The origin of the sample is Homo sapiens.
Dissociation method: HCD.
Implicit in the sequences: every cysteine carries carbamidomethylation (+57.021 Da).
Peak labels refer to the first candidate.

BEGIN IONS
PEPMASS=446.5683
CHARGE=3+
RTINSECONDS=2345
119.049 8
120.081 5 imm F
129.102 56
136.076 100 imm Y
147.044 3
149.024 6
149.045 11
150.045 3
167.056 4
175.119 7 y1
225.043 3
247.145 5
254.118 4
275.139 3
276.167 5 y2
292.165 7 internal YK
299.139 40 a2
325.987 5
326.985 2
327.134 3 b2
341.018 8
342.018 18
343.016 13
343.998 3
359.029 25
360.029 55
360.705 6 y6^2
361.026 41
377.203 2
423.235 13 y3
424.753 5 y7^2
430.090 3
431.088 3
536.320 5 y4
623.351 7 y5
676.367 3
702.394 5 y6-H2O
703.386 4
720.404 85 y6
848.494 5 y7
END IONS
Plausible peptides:
1. YYYKPSIFTR 99%
Modified residues: none | Calculated mass: 1336.6816 Da | Precursor mass error: +1.1 ppm | Backbone bonds with an ion: 8 of 9 | Protein: Chymotrypsin-like elastase family member 2B (CELA2B, P08218) | Residues: 245-254 | Taxon: Homo sapiens | Measured neutral mass: 1336.683 Da